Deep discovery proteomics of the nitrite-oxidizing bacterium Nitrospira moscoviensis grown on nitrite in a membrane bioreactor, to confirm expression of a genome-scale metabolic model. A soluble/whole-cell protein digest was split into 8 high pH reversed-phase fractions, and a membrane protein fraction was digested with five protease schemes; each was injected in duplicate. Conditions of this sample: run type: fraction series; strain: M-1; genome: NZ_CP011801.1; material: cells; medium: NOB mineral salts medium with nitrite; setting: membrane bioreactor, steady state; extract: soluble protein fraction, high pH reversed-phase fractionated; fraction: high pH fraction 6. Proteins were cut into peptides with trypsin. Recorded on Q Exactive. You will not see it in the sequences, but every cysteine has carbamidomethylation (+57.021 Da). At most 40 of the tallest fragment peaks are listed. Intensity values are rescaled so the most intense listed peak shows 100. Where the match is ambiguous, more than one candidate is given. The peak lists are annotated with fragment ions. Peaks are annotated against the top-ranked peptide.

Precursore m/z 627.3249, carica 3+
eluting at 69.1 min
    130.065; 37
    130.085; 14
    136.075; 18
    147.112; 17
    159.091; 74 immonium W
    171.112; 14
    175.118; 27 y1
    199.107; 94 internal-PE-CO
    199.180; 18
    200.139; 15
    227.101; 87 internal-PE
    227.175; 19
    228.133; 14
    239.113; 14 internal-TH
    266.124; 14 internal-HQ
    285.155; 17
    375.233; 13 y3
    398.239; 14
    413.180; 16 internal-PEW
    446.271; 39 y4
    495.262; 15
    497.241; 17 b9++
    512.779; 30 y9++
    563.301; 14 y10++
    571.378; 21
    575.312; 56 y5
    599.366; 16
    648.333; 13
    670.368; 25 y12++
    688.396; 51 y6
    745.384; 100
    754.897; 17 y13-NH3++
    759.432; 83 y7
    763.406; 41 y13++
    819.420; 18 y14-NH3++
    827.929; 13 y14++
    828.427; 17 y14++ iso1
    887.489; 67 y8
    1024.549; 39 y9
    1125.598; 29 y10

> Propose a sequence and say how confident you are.
GAPEWTLTHQAIEASLR (99%)

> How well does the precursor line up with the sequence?
The mass error is -3.2 ppm, as the calculated m/z is 627.3269.

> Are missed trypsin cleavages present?
No, none.

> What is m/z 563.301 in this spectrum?
It is y10++ at m/z 563.301: the last 10 residues (THQAIEASLR), charge 2+.